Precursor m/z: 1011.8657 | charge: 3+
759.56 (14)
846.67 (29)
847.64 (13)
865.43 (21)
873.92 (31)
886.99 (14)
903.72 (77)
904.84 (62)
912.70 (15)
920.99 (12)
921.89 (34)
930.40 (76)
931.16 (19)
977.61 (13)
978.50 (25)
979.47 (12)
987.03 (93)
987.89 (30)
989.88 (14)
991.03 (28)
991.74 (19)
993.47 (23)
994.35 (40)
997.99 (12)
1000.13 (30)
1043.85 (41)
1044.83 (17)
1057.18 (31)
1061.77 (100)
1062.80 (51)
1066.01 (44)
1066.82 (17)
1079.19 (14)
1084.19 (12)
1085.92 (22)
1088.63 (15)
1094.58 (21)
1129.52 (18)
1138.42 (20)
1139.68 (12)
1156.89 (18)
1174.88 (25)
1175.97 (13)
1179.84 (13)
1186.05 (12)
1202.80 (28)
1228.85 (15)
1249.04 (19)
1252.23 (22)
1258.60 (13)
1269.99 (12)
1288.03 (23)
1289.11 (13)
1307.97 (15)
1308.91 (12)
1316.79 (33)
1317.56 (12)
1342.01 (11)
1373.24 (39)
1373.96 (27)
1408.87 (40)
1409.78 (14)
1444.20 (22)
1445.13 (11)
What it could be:
  GAYILSDNSSGN(+0.98)KPDLILIGTGSEVEIAAK [65%]
  GAYILSDN(+0.98)SSGNKPDLILIGTGSEVEIAAK [10%]
Too few site-determining ions to place the modification firmly.
Neutral mass: 3032.575 Da
Peak assignments for the leading candidate: y7 759.56, y8 846.67, y8 iso1 847.64, b17++ 873.92, y9 903.72, y21++ or b21-H2O++ 1057.18, y11 1061.77, y11 iso1 1062.80, b21++ 1066.01, b22-H2O++ 1085.92, b23++ 1138.42, y12 1174.88, y12 iso1 1175.97, b24++ 1202.80, y13 1288.03, y13 iso1 1289.11, b26-H2O++ 1307.97, b26++ 1316.79, b27++ 1373.24, b28++ 1408.87

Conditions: Organism of origin: Selaginella moellendorffii. Sample details: run type: fraction series; material: green tissue; extract: native protein extract, size exclusion chromatography; fraction: SEC fraction 23. The digesting enzyme was trypsin. Measured on Orbitrap Fusion Lumos. MS2 resolution: low (0.5 m/z tolerance).